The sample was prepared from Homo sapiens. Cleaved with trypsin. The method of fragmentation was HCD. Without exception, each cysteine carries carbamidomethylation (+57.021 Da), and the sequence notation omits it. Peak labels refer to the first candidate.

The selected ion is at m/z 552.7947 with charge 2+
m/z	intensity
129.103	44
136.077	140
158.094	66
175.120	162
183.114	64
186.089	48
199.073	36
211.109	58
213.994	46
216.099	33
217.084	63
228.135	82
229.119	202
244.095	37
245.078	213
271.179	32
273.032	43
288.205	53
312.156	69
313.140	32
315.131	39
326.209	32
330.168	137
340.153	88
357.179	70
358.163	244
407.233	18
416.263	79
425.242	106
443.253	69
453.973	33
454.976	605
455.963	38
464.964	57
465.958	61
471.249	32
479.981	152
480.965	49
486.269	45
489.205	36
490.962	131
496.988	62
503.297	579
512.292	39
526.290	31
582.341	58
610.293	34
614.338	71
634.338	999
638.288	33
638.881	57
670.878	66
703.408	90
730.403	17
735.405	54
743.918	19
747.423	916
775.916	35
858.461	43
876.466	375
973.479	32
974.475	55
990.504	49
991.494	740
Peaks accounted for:
| m/z | ion |
|---|---|
| 175.120 | y1 |
| 288.205 | y2 |
| 416.263 | y3 |
| 503.297 | y4 |
| 634.338 | y5 |
| 747.423 | y6 |
| 876.466 | y7 |
| 991.494 | y8 |
| 229.119 | b2 |
| 358.163 | b3 |
| 471.249 | b4 |
| 158.094 | y1-NH3 |
| 271.179 | y2-NH3 |
| 486.269 | y4-NH3 |
| 730.403 | y6-NH3 |
| 858.461 | y7-H2O |
| 973.479 | y8-H2O |
| 974.475 | y8-NH3 |
| 211.109 | b2-H2O |
| 340.153 | b3-H2O |
| 330.168 | a3 |
| 443.253 | a4 |
| 216.099 | int. SQ |
| 217.084 | int. N[Deamidated]E-CO |
| 245.078 | int. N[Deamidated]E |
| 489.205 | int. N[Deamidated]ELM |
Suggested sequence: LN[Deamidated]ELMSQIR
Posterior probability: 99%
Other possibilities: nothing close
Modifications: deamidation on N2
Formula: C46H81N13O16S
Calculated mass: 1103.5645 Da
Explained intensity: 66%
Source protein: Nucleoporin p54 (NUP54, Q7Z3B4)
Residues: 431-439
Species: Homo sapiens
Observed mass: 1103.575 Da
Residues whose order the peaks leave open: none